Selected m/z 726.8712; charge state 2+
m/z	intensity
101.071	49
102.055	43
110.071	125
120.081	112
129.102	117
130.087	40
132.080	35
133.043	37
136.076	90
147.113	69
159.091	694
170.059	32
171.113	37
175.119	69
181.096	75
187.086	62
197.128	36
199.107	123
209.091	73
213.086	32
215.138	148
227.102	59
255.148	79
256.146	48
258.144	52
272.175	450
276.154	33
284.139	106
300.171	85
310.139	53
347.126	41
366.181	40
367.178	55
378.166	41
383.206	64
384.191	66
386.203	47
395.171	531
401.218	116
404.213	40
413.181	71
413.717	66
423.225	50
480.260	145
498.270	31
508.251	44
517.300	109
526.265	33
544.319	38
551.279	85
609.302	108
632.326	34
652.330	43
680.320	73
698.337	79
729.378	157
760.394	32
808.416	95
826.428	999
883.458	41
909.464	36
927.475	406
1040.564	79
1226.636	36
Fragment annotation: 147.113 y1; 276.154 y2; 404.213 y3; 517.300 y4; 632.326 y5; 729.378 y6; 826.428 y7; 413.717 y7²⁺; 927.475 y8; 1040.564 y9; 1226.636 y10; 227.102 b2; 413.181 b3; 526.265 b4; 129.102 y1-H2O; 130.087 y1-NH3; 258.144 y2-H2O; 386.203 y3-H2O; 808.416 y7-H2O; 909.464 y8-H2O; 209.091 b2-H2O; 395.171 b3-H2O; 508.251 b4-H2O; 609.302 b5-H2O; 102.055 a1; 199.107 a2; 498.270 a4; 197.128 int(IT-H2O); 213.086 int(PD); 215.138 int(IT); 256.146 int(PW-CO); 272.175 int(WI-CO); 284.139 int(PW); 300.171 int(WI); 310.139 int(PPD); 383.206 int(WIT-H2O); 401.218 int(WIT); 423.225 int(PPDL); 551.279 int(PPDLQ); 680.320 int(PPDLQE); 101.071 Q immonium; 159.091 W immonium
Sequences that fit: {"EPWITPPDLQEK": "very strong"}
Modifications: none
Formula: C67H101N15O21
Calculated mass: 1451.7296 Da
Precursor error: -1.2 ppm
Explained intensity: 80%
Source protein: Zinc finger protein RFP (TRIM27, P14373)
Position in protein: 265-276
Protein's organism: Homo sapiens
Precursor neutral mass: 1451.728 Da
Residues the ladder does not order: E1-P2

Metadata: Sample source (organism): Homo sapiens. Conditions of this sample: run type: fraction series; strain: HCCLM3; material: cells; health: hepatocellular carcinoma; method: Q Exactive, data-dependent LC-MS/MS. Peptides were fragmented with HCD.